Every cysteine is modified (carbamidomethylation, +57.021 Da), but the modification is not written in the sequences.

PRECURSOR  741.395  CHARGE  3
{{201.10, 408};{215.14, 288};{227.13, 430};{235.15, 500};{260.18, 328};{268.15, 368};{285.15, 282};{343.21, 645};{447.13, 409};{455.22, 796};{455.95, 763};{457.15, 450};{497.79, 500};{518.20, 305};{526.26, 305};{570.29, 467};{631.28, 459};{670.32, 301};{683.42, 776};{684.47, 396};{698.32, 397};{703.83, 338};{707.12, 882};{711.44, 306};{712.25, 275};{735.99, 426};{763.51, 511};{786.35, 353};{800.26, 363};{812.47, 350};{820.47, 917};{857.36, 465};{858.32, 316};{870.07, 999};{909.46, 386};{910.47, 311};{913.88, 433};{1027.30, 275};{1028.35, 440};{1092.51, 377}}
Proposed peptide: ITAMHFVPSMLHAFLEHIK
Confidence: very likely
Modifications: none; Theoretical neutral mass: 2221.1540 Da; Bonds covered: 8 of 18; Organism: Bacillus subtilis; Order not shown by the fragments: A3-V7, P8-H12, F14-L15, I18-K19
Fragment annotation: b12^2 683.42 | y7 857.36 | b16^2 913.88 | b7 800.26 | y6 786.35 | y18^3 703.83 | y2 260.18 | y7+i 858.32 | y4 526.26 | y17^3 670.32 | b2 215.14

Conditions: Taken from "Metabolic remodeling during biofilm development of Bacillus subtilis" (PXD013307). Source species: Bacillus subtilis subsp. subtilis NCIB 3610 = ATCC 6051 = DSM 10. enzyme=trypsin. Fragmentation by HCD. Low-resolution MS/MS; allow 0.5 m/z on fragment masses.